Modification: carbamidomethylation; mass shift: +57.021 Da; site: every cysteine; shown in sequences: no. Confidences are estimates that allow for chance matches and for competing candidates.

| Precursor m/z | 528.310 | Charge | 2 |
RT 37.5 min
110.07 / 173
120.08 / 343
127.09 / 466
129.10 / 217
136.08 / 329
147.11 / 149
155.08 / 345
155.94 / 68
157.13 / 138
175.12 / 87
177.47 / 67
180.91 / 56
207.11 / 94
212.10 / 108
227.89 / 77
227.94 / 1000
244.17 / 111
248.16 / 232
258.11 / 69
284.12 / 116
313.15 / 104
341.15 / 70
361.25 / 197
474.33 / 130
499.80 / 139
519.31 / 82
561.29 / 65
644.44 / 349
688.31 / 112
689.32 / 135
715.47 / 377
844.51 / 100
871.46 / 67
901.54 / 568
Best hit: GPGEAGLLLTK
ID confidence: 99%
Could also be: none found
Chemical formula: C47H82N12O15 | Intensity explained: 57% | Bond coverage: 9 of 10 | Taxon: Heterocephalus glaber | Neutral mass: 1054.605 Da | Cleavage: one end was not made by the enzyme | Residues the ladder does not order: G6-L7
Peak annotations: a2 (127.09), y1-H2O (129.10), y1 (147.11), b2 (155.08), b3 (212.10), y2 (248.16), int(GEA) (258.11), int(PGE) (284.12), a4 (313.15), b4 (341.15), y3 (361.25), y4 (474.33), y10^2 (499.80), parent-H2O^2 (519.31), y6 (644.44), y7 (715.47), y8 (844.51), y9 (901.54)

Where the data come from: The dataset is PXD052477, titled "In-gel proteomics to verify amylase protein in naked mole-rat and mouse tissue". The study covers Mus musculus and Heterocephalus glaber. The study asks how naked mole-rat hearts handle glycogen under anoxia and whether amylase protein is present in naked mole-rat and mouse organs. Heart, liver and brain homogenates from both species were separated by SDS-PAGE, and bands in the expected amylase size ranges were excised and analysed by proteomics to verify amylase. Sample details: extract: in-gel tryptic digest. Digestion of the proteins employed trypsin. Acquired on Orbitrap Exploris 480 with HCD.